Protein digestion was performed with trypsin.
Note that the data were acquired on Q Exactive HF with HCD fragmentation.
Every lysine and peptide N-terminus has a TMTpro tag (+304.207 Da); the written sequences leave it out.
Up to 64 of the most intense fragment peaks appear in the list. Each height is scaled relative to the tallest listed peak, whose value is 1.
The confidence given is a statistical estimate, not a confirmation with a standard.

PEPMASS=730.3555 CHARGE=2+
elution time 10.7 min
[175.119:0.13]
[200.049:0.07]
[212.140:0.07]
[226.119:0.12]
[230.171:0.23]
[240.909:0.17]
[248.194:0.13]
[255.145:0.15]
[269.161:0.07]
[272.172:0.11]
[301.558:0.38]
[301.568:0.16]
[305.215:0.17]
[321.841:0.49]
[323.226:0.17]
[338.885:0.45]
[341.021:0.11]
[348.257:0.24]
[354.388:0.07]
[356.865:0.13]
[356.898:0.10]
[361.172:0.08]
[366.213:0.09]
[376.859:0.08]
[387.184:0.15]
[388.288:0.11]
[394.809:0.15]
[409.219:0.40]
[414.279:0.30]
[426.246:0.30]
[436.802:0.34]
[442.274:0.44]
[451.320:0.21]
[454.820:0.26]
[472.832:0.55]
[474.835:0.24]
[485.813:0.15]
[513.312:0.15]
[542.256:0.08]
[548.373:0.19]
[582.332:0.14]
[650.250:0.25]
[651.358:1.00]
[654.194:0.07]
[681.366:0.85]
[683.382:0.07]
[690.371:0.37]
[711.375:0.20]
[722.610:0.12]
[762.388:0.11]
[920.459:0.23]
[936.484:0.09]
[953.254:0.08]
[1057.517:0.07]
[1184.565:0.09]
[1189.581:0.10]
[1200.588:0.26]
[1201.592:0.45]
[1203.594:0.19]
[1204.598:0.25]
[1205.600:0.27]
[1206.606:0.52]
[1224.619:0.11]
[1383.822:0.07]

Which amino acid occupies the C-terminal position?
Arginine (R).

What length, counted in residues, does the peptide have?
It has 10 residues.

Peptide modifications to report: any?
Yes - phosphorylation on S3.

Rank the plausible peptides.
HAS[+79.9663]EPQPGPR (0.99)

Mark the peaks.
175.119 [y1]; 272.172 [y2]; 426.246 [y4]; 651.358 [y6]; 442.274 [b1]; 513.312 [b2]; 255.145 [y2-NH3]; 409.219 [y4-NH3]; 762.388 [y7-H2O]; 920.459 [y9-H3PO4]; 582.332 [b3-H3PO4]; 711.375 [b4-H3PO4]; 936.484 [b6-H3PO4]; 414.279 [a1]; 681.366 [p-H3PO4++]; 305.215 [intact tag]

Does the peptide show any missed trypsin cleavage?
Zero missed sites.